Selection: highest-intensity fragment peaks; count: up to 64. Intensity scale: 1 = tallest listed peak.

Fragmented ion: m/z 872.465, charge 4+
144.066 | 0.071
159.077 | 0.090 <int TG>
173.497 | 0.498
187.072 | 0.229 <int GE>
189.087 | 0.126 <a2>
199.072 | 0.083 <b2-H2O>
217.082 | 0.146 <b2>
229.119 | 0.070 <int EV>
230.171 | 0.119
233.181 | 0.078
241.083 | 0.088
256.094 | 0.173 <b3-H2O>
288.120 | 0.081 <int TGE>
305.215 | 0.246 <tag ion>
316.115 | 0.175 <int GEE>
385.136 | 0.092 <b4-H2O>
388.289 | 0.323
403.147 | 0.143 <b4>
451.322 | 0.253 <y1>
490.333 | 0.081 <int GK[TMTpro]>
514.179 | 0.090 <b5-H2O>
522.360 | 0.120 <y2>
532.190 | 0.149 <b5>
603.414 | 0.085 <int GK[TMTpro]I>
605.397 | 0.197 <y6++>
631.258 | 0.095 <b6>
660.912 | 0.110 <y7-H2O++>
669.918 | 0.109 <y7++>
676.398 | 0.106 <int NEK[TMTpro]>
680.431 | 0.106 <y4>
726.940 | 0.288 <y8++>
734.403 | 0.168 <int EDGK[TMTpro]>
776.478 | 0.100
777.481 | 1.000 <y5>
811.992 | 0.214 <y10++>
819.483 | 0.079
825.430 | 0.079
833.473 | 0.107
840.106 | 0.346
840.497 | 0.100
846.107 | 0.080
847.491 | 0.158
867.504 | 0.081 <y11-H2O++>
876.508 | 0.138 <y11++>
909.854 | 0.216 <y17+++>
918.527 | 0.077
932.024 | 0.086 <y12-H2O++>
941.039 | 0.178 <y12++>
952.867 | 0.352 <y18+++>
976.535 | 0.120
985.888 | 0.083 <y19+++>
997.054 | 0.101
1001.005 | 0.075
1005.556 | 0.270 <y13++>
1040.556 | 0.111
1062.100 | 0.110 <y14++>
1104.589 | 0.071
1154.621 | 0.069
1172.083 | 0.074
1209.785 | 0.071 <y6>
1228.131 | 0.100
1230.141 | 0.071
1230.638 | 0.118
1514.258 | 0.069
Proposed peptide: DTGEEVEDGK[TMTpro]IEEEGLNEK[TMTpro]PGTAK[TMTpro]
Confidence: 0.99
Could also be: none close
Modifications: a TMTpro tag on K10, a TMTpro tag on K19 and a TMTpro tag on K24; Share of listed intensity explained: 66%; Cleavages seen: 17 of 23; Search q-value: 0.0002; Protein: High mobility group nucleosome-binding domain-containing protein 5 (Hmgn5, Q9JL35); Location: 143-166; Organism: Mus musculus; Neutral mass: 3485.831 Da; Order not fixed by the main ion series: D1-T2, G3-E4, D8-K10, G15-L16, G21-T22

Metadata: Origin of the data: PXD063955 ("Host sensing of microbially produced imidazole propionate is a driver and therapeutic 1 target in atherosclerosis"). The specimen is from Mus musculus. Digestion: trypsin. The peptide ions were fragmented by HCD; the mass spectrometer was Orbitrap Fusion.